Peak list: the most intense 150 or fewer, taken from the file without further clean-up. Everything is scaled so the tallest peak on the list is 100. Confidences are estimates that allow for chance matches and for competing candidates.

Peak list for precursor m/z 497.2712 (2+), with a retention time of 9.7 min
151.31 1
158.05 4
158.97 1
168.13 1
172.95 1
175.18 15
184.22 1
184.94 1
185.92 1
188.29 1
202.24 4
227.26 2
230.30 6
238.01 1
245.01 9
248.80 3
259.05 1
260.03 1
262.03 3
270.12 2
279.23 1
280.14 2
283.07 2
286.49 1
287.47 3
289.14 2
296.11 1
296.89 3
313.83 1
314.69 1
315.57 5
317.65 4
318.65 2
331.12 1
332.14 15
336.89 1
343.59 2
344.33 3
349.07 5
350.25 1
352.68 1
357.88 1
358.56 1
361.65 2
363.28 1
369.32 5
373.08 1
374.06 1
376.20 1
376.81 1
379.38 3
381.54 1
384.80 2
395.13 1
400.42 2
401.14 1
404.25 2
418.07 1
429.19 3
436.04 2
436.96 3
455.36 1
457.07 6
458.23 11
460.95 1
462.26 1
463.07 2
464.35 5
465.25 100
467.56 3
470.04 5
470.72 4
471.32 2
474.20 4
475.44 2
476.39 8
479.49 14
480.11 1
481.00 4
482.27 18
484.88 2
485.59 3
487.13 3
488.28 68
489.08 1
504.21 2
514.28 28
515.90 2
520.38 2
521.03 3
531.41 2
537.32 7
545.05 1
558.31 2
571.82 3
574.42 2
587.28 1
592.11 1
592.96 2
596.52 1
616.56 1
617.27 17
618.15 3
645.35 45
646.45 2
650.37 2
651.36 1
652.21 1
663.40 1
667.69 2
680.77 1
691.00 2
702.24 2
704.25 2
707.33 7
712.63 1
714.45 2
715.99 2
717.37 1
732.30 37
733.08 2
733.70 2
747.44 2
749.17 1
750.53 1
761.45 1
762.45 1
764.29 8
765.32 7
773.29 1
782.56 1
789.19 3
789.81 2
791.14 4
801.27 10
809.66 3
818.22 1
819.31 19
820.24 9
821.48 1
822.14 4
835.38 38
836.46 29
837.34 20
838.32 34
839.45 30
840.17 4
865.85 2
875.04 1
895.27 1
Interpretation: (tmt)-GGLGMSSR (confidence 0.99)
Modifications: a TMT 6/10/11-plex tag on the N-terminus
Formula: C37[13C]4H73N12[15N]O13S
Monoisotopic mass: 992.5276 Da
Explained intensity: 37%
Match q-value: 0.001
Measured neutral mass: 992.528 Da
Order not shown by the fragments: none
Peaks accounted for:
y1-NH3+: 158.05
y1+: 175.18
y2-NH3+: 245.01
y2+: 262.03
y3-NH3+: 332.14
b2+: 344.33
y3+: 349.07
y3+ M+1: 350.25
a3+: 429.19
prec-H2O++: 488.28
b4+: 514.28
y5+: 537.32
a5+: 617.27
b5+: 645.35
b5+ M+1: 646.45
y7+: 707.33
b6-H2O+: 714.45
b6+: 732.30
b7-H2O+: 801.27
b7+: 819.31
b7+ M+1: 820.24

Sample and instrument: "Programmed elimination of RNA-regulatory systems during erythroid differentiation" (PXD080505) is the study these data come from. Organisms in this study: Homo sapiens and Mus musculus. Sample conditions: material: sorted blood reticulocytes; method: TMT multiplexed, SPS-MS3 with FAIMS; fraction: BPRP fraction 04. The enzyme used for digestion was trypsin. MS2 fragmentation method: CID. Expect fragment mass errors of up to 0.5 m/z.